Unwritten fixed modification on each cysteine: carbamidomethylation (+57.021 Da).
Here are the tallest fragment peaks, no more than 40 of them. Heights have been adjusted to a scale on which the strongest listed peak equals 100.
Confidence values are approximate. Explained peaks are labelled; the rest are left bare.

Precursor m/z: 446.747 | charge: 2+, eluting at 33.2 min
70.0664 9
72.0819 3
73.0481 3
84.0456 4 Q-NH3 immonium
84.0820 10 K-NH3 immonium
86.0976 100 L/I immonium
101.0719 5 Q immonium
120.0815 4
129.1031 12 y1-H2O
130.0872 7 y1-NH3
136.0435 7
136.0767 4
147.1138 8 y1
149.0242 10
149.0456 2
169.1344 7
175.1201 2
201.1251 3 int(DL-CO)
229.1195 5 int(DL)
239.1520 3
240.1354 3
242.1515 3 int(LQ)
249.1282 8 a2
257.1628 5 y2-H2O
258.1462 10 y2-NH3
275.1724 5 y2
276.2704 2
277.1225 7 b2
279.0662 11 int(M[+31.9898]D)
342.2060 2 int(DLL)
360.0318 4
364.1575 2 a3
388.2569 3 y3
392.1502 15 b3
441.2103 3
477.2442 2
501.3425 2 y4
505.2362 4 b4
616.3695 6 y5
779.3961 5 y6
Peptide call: LM[+31.9898]DLLQK
Confidence: 0.90
Modified residues: dioxidation on M2
Explained intensity: 79%
Cleavages seen: 6 of 6
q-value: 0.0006
Protein's organism: Homo sapiens
Observed mass: 891.479 Da

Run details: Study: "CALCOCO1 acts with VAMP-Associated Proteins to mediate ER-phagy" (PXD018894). Organism of origin: Homo sapiens. The sample: strain: Flp-In T-REx HEK293; material: cell lysate; genotype: stable expression of EGFP-CALCOCO1; treatment: bait: EGFP-CALCOCO1; extract: GFP immunoprecipitate. Proteolysis was carried out with trypsin. Acquisition: HCD on Q Exactive.